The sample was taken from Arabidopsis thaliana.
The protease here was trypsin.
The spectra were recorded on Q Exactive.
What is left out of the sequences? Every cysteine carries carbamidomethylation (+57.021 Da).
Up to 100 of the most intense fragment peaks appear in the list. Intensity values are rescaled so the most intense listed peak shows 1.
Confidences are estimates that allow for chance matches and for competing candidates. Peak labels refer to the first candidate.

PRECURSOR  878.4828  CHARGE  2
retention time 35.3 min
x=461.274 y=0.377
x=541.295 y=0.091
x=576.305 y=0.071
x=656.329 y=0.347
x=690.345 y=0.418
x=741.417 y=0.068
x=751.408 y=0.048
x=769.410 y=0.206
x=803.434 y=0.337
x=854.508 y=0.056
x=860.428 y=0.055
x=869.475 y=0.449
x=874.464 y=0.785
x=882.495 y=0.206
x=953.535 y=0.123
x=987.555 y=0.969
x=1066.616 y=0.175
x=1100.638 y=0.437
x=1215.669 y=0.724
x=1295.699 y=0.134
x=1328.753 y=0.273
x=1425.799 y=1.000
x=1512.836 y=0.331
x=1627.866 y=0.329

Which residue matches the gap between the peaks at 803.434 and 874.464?
Measured gap 71.030 versus residue mass 71.037: a match to alanine (A).

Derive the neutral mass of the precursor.
The expression (m/z − 1.00728) × 2 evaluates to 1754.951 Da.

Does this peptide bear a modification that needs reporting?
No reportable modification.

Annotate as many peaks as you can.
1425.799,y14
987.555,y10
874.464,y9
1215.669,y12
869.475,precursor-H2O++
1100.638,y11
690.345,y7
461.274,y5
656.329,b6
803.434,y8
1512.836,y15
1627.866,y16
1328.753,y13
769.410,b7
882.495,b8
1066.616,b10
1295.699,b12
953.535,b9
541.295,b5
576.305,y6
741.417,a7
854.508,a8
751.408,b7-H2O

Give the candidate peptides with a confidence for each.
KDSPLDIIAINDTGGVK
Probability: 0.99
Other possibilities: none